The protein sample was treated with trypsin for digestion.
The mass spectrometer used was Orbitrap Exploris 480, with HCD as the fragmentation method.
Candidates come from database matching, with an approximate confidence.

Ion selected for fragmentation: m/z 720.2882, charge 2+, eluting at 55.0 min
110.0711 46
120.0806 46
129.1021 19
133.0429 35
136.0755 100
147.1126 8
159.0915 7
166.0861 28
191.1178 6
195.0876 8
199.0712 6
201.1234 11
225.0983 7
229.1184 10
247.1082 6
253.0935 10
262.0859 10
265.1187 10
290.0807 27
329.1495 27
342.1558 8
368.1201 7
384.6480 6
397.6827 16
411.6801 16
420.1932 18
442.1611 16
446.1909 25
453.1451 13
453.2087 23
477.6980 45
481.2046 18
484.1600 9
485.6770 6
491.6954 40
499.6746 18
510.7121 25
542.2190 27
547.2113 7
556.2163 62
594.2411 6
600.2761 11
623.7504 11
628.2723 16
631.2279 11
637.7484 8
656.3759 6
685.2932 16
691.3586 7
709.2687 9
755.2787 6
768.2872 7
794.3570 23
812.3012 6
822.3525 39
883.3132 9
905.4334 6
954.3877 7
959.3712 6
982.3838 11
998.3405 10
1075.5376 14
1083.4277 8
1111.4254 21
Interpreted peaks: 166.0861: y1, 329.1495: y2, 755.2787: y5, 812.3012: y6, 959.3712: y7, 229.1184: b2, 481.2046: b4, 628.2723: b5, 685.2932: b6, 822.3525: b7, 411.6801: b7(2+), 982.3838: b8, 491.6954: b8(2+), 1111.4254: b9, 556.2163: b9(2+), 637.7484: b10(2+), 547.2113: b9-H2O(2+), 201.1234: a2, 453.2087: a4, 600.2761: a5, 794.3570: a7, 954.3877: a8, 1083.4277: a9, 195.0876: int(GH), 225.0983: int(DH-CO), 253.0935: int(DH), 262.0859: int(C[+57.0215]E-CO), 290.0807: int(C[+57.0215]E), 342.1558: int(HFG), 368.1201: int(DDH), 453.1451: int(C[+57.0215]EY), 484.1600: int(GHC[+57.0215]E), 110.0711: immonium H, 120.0806: immonium F, 133.0429: immonium C(cam), 136.0755: immonium Y
Likeliest peptide: IDDHFGHC[+57.0215]EYF (prob. 99%)
Mods: carbamidomethylation on C8
Error: +0.4 ppm
Intensity explained: 67%
Backbone bonds with an ion: 8 of 10
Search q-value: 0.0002
Measured neutral mass: 1438.562 Da
Specificity: one end was not made by the enzyme
Residues whose order the peaks leave open: I1-D2, D3-H4